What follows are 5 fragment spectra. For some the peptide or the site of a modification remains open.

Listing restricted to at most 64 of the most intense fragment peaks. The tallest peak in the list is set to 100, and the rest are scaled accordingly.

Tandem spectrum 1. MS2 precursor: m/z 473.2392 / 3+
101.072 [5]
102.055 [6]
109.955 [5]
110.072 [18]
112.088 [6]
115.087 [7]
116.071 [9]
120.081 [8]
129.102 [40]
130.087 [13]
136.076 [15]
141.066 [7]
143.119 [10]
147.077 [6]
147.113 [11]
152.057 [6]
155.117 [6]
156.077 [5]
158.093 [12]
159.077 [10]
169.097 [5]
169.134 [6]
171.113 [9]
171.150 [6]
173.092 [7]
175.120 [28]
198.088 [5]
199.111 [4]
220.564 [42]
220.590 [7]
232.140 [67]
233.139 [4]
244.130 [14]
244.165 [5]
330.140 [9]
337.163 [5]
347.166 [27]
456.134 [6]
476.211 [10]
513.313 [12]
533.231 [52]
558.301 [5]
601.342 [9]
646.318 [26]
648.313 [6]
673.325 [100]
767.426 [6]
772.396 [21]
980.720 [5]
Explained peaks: 175.120 -> y1; 232.140 -> y2; 347.166 -> y3; 476.211 -> y4; 533.231 -> y5; 646.318 -> y6; 173.092 -> b2; 558.301 -> b5; 673.325 -> b6; 337.163 -> b6(2+); 772.396 -> b7; 158.093 -> y1-17; 330.140 -> y3-17; 143.119 -> int(LG-28); 171.113 -> int(LG); 101.072 -> immonium Q; 102.055 -> immonium E; 112.088 -> immonium R-17
Candidate: ATRTQDVLGEN[Deamidated]GR
P(correct): 0.99

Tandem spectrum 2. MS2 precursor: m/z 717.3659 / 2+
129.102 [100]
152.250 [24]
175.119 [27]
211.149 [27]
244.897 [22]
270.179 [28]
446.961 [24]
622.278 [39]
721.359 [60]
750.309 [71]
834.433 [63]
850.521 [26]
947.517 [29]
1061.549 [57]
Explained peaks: 175.119 -> y1; 622.278 -> y6; 834.433 -> y8; 947.517 -> y9; 1061.549 -> y11
Candidate: YAHGGILVSGSTDR isolated at M+1
P(correct): 0.90

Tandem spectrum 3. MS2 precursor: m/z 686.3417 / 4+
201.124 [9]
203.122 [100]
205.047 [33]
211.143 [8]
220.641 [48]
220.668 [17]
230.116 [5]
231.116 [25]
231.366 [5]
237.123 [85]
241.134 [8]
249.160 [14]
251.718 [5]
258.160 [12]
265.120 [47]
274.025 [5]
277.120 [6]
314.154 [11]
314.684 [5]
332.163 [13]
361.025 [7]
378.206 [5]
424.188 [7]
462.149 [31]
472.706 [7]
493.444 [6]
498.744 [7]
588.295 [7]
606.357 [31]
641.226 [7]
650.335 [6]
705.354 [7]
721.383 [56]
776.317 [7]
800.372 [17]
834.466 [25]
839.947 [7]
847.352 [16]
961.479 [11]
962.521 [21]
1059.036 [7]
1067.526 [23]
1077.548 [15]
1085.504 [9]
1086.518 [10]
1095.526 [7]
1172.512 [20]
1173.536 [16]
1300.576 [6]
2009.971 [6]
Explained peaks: 606.357 -> y5; 721.383 -> y6; 241.134 -> y6(3+); 834.466 -> y7; 962.521 -> y8; 1077.548 -> y9; 961.479 -> y16(2+); 1067.526 -> y18(2+); 231.116 -> b2; 332.163 -> b3; 705.354 -> b6; 258.160 -> y2-18; 314.154 -> b3-18; 203.122 -> a2; 201.124 -> int(VT); 211.143 -> int(LP); 237.123 -> int(TY-28); 265.120 -> int(TY); 776.317 -> int(PDEDRY)
Candidate: MVTYLPDEDRYAPIDQIDTTKTR isolated at M+1
P(correct): 0.90

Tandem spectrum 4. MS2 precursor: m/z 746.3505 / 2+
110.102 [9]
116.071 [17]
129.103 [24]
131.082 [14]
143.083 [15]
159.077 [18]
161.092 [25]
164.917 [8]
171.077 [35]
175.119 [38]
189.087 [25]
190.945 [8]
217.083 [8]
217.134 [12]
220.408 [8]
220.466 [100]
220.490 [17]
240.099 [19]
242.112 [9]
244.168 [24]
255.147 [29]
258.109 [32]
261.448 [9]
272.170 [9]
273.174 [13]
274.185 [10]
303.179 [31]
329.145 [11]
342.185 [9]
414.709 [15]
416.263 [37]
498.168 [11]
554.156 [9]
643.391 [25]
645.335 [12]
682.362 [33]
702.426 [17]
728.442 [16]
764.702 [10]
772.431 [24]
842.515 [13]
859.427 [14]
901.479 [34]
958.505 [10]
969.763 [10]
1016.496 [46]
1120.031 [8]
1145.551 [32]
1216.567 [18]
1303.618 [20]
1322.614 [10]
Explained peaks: 175.119 -> y1; 303.179 -> y2; 416.263 -> y3; 643.391 -> y5; 772.431 -> y6; 901.479 -> y7; 1016.496 -> y8; 1145.551 -> y9; 1216.567 -> y10; 1303.618 -> y11; 189.087 -> b2; 171.077 -> b2-18; 258.109 -> b3-18; 329.145 -> b4-18; 161.092 -> a2; 131.082 -> int(SA-28); 159.077 -> int(SA)
Candidate: STSAEDEENIIQR
P(correct): 0.99

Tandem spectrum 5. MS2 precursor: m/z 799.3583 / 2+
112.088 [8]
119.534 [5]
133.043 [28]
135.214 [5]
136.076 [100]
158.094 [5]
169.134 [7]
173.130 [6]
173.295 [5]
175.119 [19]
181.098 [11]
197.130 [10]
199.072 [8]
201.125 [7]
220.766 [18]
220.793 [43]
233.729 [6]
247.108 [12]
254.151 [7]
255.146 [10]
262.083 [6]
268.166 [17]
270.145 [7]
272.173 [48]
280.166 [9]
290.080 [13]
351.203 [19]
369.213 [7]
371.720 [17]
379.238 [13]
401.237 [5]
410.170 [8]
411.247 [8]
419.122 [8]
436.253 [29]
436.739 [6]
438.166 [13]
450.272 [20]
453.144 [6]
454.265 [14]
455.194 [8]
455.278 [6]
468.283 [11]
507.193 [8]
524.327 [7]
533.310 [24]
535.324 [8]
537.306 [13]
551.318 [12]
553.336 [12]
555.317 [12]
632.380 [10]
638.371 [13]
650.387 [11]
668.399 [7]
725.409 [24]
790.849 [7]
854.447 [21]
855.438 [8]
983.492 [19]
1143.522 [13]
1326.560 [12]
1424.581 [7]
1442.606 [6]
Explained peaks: 175.119 -> y1; 272.173 -> y2; 371.720 -> y6(2+); 438.166 -> b3; 1326.560 -> b10; 158.094 -> y1-17; 255.146 -> y2-17; 411.247 -> y3-17; 524.327 -> y4-17; 638.371 -> y5-17; 725.409 -> y6-17; 854.447 -> y7-17; 983.492 -> y8-17; 1143.522 -> y9-17; 247.108 -> a2; 410.170 -> a3; 790.849 -> parent-17(2+); 290.080 -> int(C[Carbamidomethyl]E); 419.122 -> int(C[Carbamidomethyl]EE); 453.144 -> int(YC[Carbamidomethyl]E); 112.088 -> immonium R-17; 133.043 -> immonium C(cam); 136.076 -> immonium Y
Candidate: Q[Ammonia-loss]YYC[Carbamidomethyl]EESNLRPR
P(correct): 0.40
Lower-ranked matches: QYYC[Carbamidomethyl]EESN[Ammonia-loss]LRPR (prob. 0.15)
Localization is not certain.

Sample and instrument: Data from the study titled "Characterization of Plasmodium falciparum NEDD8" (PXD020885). Organism(s): Saccharomyces cerevisiae. Sample details: strain: BY4741; material: anti-HA immunoprecipitate of cell lysate; genotype: rub1 deletion expressing HA-tagged yeast Rub1; treatment: anti-HA immunoprecipitation; medium: YPD; extract: in-gel tryptic digest. Peptides were generated by digestion with trypsin. Precursors were fragmented using HCD; instrument: Q Exactive HF.